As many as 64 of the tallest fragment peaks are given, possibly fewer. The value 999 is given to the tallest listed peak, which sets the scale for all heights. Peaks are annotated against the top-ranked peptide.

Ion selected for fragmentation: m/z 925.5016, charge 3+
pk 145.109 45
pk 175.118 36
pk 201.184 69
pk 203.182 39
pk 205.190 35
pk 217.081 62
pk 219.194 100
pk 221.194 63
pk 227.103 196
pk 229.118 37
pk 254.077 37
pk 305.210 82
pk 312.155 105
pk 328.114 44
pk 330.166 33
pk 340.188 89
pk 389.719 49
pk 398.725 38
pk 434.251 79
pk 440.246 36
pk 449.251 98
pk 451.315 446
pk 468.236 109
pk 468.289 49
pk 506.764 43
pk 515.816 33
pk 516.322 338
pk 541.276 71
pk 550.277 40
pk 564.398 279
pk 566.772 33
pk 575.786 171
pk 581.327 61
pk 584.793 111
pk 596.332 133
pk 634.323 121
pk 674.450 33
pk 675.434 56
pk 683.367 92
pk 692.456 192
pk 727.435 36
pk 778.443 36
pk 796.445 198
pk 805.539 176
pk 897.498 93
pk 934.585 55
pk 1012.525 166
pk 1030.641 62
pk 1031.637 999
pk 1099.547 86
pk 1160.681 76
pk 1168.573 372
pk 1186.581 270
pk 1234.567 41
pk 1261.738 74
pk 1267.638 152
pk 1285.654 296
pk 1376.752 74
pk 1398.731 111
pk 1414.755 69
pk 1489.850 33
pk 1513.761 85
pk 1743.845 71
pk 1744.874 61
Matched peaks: 451.315 [y_1], 564.398 [y_2], 692.456 [y_3], 805.539 [y_4], 934.585 [y_5], 1031.637 [y_6], 516.322 [y_6++], 1160.681 [y_7], 1261.738 [y_8], 1376.752 [y_9], 1489.850 [y_10], 596.332 [b_2], 683.367 [b_3], 796.445 [b_4], 897.498 [b_5], 1012.525 [b_6], 1099.547 [b_7], 1186.581 [b_8], 1285.654 [b_9], 1398.731 [b_10], 1513.761 [b_11], 1743.845 [b_13], 674.450 [y_3-H2O], 675.434 [y_3-NH3], 778.443 [b_4-H2O], 1168.573 [b_8-H2O], 1267.638 [b_9-H2O], 217.081 [internal TD], 227.103 [internal EP], 229.118 [internal LD], 312.155 [internal LTD-H2O], 330.166 [internal LTD], 340.188 [internal PEL], 581.327 [internal PELQI], 305.210 [cleaved tag]
Sequences that fit:
1. [+304.2054]-YQSLTDSSVLDTEPELQIK[+304.2054] (prob. 99%)
Formula: C108[13C]14H200N28[15N]2O42
Precursor mass error: -0.6 ppm
Share of listed intensity explained: 76%
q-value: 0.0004
Taxon: Phaeodactylum tricornutum
Residues the ladder does not order: Y1-Q2

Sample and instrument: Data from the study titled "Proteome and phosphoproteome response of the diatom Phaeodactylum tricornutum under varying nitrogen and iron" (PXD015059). Sample from Phaeodactylum tricornutum. The diatom Phaeodactylum tricornutum was grown under varying iron levels over a diel cycle, or under short-term nitrogen changes with different nitrogen sources. The proteome and phosphoproteome were profiled with iTRAQ labelling to find phosphorylation changes tied to nutrient status. The sample: material: cells. Digestion enzyme: trypsin. Instrument | LTQ Orbitrap Velos.